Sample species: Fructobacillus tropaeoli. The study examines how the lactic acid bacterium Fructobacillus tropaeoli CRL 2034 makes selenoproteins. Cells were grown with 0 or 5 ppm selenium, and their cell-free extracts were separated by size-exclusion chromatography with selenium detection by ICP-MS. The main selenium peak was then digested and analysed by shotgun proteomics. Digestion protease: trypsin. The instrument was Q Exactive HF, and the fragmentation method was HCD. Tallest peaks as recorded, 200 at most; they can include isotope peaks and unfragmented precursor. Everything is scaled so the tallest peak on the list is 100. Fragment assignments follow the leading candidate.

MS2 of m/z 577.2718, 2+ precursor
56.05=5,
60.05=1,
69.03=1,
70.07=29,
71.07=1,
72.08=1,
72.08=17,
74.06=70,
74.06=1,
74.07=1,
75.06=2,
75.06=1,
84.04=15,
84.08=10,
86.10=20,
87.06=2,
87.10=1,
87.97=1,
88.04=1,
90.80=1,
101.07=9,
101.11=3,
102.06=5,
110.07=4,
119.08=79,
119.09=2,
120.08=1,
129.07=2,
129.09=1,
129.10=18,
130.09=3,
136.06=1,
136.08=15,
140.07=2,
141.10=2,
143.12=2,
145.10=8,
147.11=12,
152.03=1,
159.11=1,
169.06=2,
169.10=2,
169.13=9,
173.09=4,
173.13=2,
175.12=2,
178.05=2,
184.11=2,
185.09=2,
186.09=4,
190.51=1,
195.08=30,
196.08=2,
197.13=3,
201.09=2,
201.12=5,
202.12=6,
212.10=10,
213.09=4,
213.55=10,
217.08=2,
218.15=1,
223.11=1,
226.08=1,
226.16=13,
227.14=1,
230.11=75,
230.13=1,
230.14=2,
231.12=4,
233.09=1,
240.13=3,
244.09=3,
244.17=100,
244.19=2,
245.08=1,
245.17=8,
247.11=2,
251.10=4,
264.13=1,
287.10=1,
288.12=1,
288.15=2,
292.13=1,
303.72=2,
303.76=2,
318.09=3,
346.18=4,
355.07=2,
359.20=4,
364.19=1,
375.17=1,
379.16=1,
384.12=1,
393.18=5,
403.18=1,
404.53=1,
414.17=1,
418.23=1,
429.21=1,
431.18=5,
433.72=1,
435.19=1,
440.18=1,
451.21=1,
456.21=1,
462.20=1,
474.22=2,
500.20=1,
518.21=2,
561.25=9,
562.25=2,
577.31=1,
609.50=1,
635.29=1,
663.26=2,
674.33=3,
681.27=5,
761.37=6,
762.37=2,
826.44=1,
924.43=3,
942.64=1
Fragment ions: 147.11 y(1) | 244.17 y(2) | 359.20 y(3) | 474.22 y(4) | 561.25 y(5) | 674.33 y(6) | 761.37 y(7) | 924.43 y(8) | 230.11 b(2) | 393.18 b(3) | 129.10 y(1)-18 | 130.09 y(1)-17 | 226.16 y(2)-18 | 227.14 y(2)-17 | 456.21 y(4)-18 | 212.10 b(2)-18 | 213.09 b(2)-17 | 375.17 b(3)-18 | 462.20 b(4)-18 | 74.06 a(1) | 202.12 a(2) | 173.13 internal-SL-28 | 201.12 internal-SL | 223.11 internal-YS-28 | 233.09 internal-YS-18 | 251.10 internal-YS | 288.15 internal-SLS | 318.09 internal-SDD | 346.18 internal-YSL-18 | 364.19 internal-YSL | 379.16 internal-QYS | 403.18 internal-SLSD | 431.18 internal-LSDD | 60.05 immonium S | 70.07 immonium P | 84.04 immonium Q-17 | 84.08 immonium K-17 | 86.10 immonium L/I | 88.04 immonium D | 101.07 immonium Q | 101.11 immonium K | 136.08 immonium Y | 71.07 immonium P+i | 87.10 immonium L/I+i | 231.12 b(2)+i | 245.17 y(2)+i | 562.25 y(5)+i | 762.37 y(7)+i
Assignment: TQYSLSDDPK (0.99)
Monoisotopic mass: 1152.5299 Da | Precursor error: -0.7 ppm | Backbone bonds with an ion: 8 of 9 | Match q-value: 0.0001 | From protein: Formate--tetrahydrofolate ligase (fhs, A0A3F3H3C6) | Protein positions: 490-499 | Precursor neutral mass: 1152.529 Da | Residues the ladder does not order: T1-Q2